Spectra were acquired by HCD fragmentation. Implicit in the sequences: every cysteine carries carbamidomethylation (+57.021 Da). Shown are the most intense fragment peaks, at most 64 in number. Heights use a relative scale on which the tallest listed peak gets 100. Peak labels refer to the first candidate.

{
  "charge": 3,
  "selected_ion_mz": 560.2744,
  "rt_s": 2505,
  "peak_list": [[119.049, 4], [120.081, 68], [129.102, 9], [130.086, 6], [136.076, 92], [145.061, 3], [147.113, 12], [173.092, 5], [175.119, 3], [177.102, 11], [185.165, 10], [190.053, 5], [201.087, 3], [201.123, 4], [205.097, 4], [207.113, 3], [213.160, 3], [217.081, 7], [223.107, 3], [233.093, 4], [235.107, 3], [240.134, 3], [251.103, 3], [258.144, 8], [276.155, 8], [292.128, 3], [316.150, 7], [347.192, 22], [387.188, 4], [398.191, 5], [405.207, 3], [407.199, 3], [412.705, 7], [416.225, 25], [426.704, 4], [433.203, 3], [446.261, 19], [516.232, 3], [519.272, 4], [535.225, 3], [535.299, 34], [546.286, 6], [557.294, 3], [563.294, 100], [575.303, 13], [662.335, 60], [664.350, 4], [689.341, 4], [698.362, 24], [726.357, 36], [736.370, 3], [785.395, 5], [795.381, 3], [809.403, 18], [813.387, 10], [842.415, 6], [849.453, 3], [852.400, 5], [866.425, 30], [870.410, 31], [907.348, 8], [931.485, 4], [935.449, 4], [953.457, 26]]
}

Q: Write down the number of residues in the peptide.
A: The peptide is 15 residues long.

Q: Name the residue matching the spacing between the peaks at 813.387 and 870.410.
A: A difference of 57.023 is observed; it matches glycine (G), residue mass 57.021.

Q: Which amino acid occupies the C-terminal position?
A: Lysine, K.

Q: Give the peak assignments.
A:
- 147.113: y1
- 276.155: y2
- 347.192: y3
- 446.261: y4
- 575.303: y5
- 662.335: y6
- 809.403: y7
- 405.207: y7++
- 866.425: y8
- 953.457: y9
- 416.225: b4
- 563.294: b5
- 726.357: b6
- 813.387: b7
- 407.199: b7++
- 870.410: b8
- 129.102: y1-H2O
- 130.086: y1-NH3
- 258.144: y2-H2O
- 557.294: y5-H2O
- 935.449: y9-H2O
- 795.381: b7-H2O
- 398.191: b7-H2O++
- 852.400: b8-H2O
- 426.704: b8-H2O++
- 535.299: a5
- 698.362: a6
- 785.395: a7
- 842.415: a8
- 145.061: int(SG)
- 173.092: int(AE-CO)
- 177.102: int(GF-CO)
- 201.087: int(AE)
- 205.097: int(GF)
- 207.113: int(FS-CO)
- 217.081: int(SE)
- 223.107: int(YS-CO)
- 233.093: int(YS-H2O)
- 235.107: int(FS)
- 251.103: int(YS)
- 292.128: int(SGF)
- 316.150: int(SEV)
- 387.188: int(SEVA)
- 120.081: F immonium
- 136.076: Y immonium

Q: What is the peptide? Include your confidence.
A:
#1 RTTGFYSGFSEVAEK: 99%

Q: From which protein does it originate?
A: AT-rich interactive domain-containing protein 4B (ARID4B, Q4LE39), residues 890 to 904.

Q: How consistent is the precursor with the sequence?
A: With a calculated m/z of 560.2739, the error comes to +0.9 ppm.

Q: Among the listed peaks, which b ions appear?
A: b4, b5, b6, b7 and b8.